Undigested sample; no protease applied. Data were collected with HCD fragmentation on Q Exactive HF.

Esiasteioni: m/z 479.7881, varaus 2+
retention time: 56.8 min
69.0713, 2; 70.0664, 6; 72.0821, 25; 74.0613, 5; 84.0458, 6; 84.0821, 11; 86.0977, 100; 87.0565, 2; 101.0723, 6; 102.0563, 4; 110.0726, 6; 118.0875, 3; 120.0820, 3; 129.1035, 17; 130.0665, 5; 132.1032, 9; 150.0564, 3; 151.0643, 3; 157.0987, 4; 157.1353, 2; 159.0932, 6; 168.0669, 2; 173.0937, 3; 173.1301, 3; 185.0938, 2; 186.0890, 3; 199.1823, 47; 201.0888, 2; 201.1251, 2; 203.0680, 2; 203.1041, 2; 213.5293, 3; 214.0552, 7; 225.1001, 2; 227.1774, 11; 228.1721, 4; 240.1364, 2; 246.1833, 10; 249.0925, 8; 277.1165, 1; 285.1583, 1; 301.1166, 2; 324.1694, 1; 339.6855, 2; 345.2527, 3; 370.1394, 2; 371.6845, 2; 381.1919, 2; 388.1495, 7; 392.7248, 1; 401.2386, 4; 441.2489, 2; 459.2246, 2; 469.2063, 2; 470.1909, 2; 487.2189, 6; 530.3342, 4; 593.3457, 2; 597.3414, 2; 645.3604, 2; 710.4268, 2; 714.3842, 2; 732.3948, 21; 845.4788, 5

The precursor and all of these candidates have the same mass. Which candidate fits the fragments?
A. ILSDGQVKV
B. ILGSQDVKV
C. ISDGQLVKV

The peptide is ILSDGQVKV (A).

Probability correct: 0.99
Peak labels:
72.0821 immonium V
84.0458 immonium Q-17
84.0821 immonium K-17
86.0977 immonium L/I
101.0723 immonium Q
118.0875 y1
173.1301 internal LS-28
186.0890 internal GQ
199.1823 a2
201.1251 internal LS
203.0680 internal SD
227.1774 b2
228.1721 y2-18
246.1833 y2
285.1583 internal GQV
301.1166 internal DGQ
345.2527 y3
388.1495 internal SDGQ
530.3342 y5
645.3604 y6
714.3842 y7-18
732.3948 y7
845.4788 y8